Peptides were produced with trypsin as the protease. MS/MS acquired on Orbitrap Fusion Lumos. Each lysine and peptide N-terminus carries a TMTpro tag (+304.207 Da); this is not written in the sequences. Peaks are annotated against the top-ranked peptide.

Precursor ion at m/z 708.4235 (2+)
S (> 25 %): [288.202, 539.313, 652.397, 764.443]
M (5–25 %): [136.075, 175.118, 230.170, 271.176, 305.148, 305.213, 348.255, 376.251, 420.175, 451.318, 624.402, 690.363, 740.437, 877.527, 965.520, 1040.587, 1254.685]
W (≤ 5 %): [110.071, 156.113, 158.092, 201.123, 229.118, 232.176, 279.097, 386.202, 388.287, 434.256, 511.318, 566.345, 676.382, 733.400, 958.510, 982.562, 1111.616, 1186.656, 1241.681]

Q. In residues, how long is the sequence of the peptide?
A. Residue count: 7.

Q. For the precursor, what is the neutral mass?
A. Result 1414.832 Da; calc: (m/z − 1.00728) × 2.

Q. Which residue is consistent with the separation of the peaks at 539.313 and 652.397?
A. With a residue mass of 113.084, leucine or isoleucine (L/I) matches the gap of 113.084.

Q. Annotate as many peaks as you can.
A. y1 +K = 451.32 | y2 +D = 566.35 | y4 +PT = 764.44 | y5 +L = 877.53 | y6 +Y = 1040.59 | b1 +A = 376.25 | b2 +Y = 539.31 | b3 +L = 652.40 | b6 +PTD = 965.52 | a1 = 348.26 | a2 = 511.32 | a3 = 624.40 | imm Y = 136.08 | tag ion = 305.21

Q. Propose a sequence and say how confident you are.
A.
#1 AYLPTDK	secure

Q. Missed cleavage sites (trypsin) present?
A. None present.

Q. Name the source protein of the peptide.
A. Ubiquitin-like-conjugating enzyme ATG3 (Atg3, Q9CPX6), residues 65 to 71.

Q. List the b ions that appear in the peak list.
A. b1, b2, b3 and b6.